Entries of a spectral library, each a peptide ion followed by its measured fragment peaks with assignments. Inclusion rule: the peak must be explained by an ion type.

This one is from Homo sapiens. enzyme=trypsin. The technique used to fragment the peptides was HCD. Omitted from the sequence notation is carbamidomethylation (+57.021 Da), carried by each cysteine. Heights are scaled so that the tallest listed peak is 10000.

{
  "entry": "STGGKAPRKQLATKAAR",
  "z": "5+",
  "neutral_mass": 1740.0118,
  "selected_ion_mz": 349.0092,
  "ms2": {"161.092": [3680, "a2"],"175.118": [4902, "y1"],"189.086": [1976, "b2"],"246.155": [3432, "y2"],"273.671": [1057, "y5^2+"],"314.181": [1567, "int(GGKA)"],"317.192": [10000, "y3"],"413.925": [2529, "y11^3+"],"414.258": [3362, "y11^3+ iso1"],"437.604": [3284, "y12^3+"],"445.287": [3437, "y4"],"499.310": [1157, "y14^3+"],"499.644": [1165, "y14^3+ iso1"],"518.317": [2891, "y15^3+"],"546.335": [2647, "y5"],"617.371": [925, "y6"],"620.384": [1740, "y11^2+"],"655.903": [1772, "y12^2+"],"694.432": [953, "int(PRKQLA)"]}
}
ID confidence: secure

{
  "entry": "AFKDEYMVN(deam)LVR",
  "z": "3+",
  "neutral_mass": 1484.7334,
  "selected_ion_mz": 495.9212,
  "ms2": {"120.083": [2910, "immonium F"],"136.077": [2658, "immonium Y"],"175.121": [2253, "y1"],"191.120": [1075, "a2"],"257.163": [730, "y2-NH3"],"274.190": [822, "y2"],"387.275": [4722, "y3"],"408.141": [645, "int(DEY)"],"502.303": [10000, "y4"],"591.285": [957, "b5"],"601.375": [7598, "y5"],"732.412": [774, "y6"],"754.347": [3768, "b6"],"885.387": [1078, "b7"]}
}
ID confidence: secure

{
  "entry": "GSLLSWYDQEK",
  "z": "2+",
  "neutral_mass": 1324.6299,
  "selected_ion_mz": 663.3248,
  "ms2": {"129.103": [189, "y1-H2O"],"136.076": [184, "immonium Y"],"145.061": [183, "b2"],"147.113": [618, "y1"],"159.092": [256, "immonium W"],"173.129": [177, "int(SL-CO)"],"199.180": [663, "int(LL-CO)"],"201.123": [378, "int(SL)"],"227.176": [270, "int(LL)"],"240.134": [5576, "b3-H2O"],"258.145": [3330, "b3"],"276.156": [196, "y2"],"343.234": [754, "a4"],"371.230": [808, "b4"],"386.202": [190, "y3-H2O"],"387.187": [680, "y3-NH3"],"404.214": [652, "y3"],"407.155": [164, "int(YDQ)"],"440.250": [263, "b5-H2O"],"519.241": [1466, "y4"],"682.305": [3462, "y5"],"868.386": [3274, "y6"],"938.399": [195, "y7-NH3"],"955.416": [10000, "y7"],"1050.483": [363, "b9"],"1068.503": [2849, "y8"],"1181.583": [214, "y9"]}
}
ID confidence: secure

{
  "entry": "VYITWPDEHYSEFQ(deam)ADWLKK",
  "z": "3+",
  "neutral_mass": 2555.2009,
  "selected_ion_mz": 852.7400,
  "ms2": {"110.071": [2495, "immonium H"],"120.080": [1132, "immonium F"],"129.102": [5459, "y1-H2O"],"130.086": [808, "y1-NH3"],"136.075": [9712, "immonium Y"],"147.112": [1172, "y1"],"159.091": [3413, "immonium W"],"213.086": [570, "int(PD)"],"215.138": [1051, "int(IT)"],"235.143": [10000, "a2"],"242.185": [654, "int(LK)"],"249.098": [905, "int(EH-H2O)"],"249.159": [1400, "int(YI-CO)"],"260.138": [871, "int(TW-CO)"],"263.138": [6631, "b2"],"267.108": [1077, "int(EH)"],"275.206": [1044, "y2"],"277.154": [784, "int(YI)"],"288.133": [1534, "int(TW)"],"301.127": [651, "int(HY)"],"342.128": [886, "int(PDE)"],"360.190": [1164, "int(YIT-H2O)"],"378.200": [972, "int(YIT)"],"430.171": [613, "int(EHY)"],"459.252": [742, "b4-H2O"],"477.268": [573, "b4"],"479.189": [1235, "int(PDEH)"],"574.369": [2583, "y4"],"642.246": [1561, "int(PDEHY)"],"760.423": [738, "y6"],"938.425": [659, "y15-H2O^2+"],"947.432": [4119, "y15^2+"],"1036.535": [980, "y8"],"1040.474": [801, "y16^2+"],"1040.975": [1265, "y16^2+ iso1"],"1090.992": [792, "y17^2+"],"1147.526": [680, "y18^2+"],"1252.623": [1897, "y10"],"1415.681": [974, "y11"]}
}
ID confidence: secure